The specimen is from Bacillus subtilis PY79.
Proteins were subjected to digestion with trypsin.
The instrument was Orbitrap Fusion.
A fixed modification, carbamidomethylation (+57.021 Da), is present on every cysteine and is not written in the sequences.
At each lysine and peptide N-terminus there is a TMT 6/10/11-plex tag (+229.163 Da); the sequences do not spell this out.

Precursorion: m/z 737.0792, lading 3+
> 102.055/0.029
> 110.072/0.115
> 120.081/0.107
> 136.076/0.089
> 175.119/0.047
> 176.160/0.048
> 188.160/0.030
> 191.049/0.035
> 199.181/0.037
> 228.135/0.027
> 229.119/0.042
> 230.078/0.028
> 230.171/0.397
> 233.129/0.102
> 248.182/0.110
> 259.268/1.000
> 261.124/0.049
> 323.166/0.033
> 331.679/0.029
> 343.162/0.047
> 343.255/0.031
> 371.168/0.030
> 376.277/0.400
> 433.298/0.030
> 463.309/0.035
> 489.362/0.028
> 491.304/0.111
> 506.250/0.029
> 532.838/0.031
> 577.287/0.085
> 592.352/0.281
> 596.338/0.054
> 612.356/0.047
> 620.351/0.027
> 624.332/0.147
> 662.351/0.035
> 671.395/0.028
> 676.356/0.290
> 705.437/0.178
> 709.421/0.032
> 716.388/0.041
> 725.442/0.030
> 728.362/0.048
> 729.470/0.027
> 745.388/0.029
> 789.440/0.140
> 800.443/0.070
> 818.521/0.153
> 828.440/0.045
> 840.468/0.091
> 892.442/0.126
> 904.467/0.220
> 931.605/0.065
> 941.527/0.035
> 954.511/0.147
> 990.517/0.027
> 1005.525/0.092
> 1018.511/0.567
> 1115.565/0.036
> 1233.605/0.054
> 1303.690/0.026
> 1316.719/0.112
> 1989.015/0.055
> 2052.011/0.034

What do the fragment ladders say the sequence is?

The precursor at m/z 737.0792, charge 3+, has a neutral mass of 2208.216 Da.

y ladder, read from the C-terminal end, beginning with water plus a proton (19.018):
y1 376.277: +357.259 = K(+229.16)
y2 491.304: +115.027 = D
y3 592.352: +101.048 = T
y4 705.437: +113.085 = L/I
y5 818.521: +113.084 = L/I
y6 931.605: +113.084 = L/I
Subtracting the last y ion from MH+: 1277.62 = a gap, left open

b ions, from the N-terminus, starting at a proton (1.007):
b2 506.250: +505.243 = a gap (could be E + M(+15.99), after taking off the terminal +229.16, in either order)
b3 577.287: +71.037 = A
b4 676.356: +99.069 = V
b5 789.440: +113.084 = L/I
b6 904.467: +115.027 = D
b7 1018.511: +114.044 = N
b8 1115.565: +97.054 = P

Joining the ladders at b 1115.565 and y 931.605: 163.06 = Y

Sequence with mass gaps: <gap 505.243>AVLDNPYLLLTDK. I and L are not distinguished.

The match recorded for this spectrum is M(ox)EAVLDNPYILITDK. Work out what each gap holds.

505.243 = (tmt)-M(ox)E (calculated 505.241)
Peptide mass: 2208.212 Da (calculated).

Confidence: 99%
What each peak is:
376.28,y1
491.30,y2
592.35,y3
705.44,y4
818.52,y5
931.61,y6
506.25,b2
577.29,b3
676.36,b4
789.44,b5
904.47,b6
1018.51,b7
1115.57,b8
612.36,b4-CH4SO
725.44,b5-CH4SO
840.47,b6-CH4SO
954.51,b7-CH4SO
990.52,a7
229.12,LD internal
230.08,DN internal
233.13,PY-CO internal
261.12,PY internal
343.16,LDN internal
102.06,imm E
136.08,imm Y
230.17,intact tag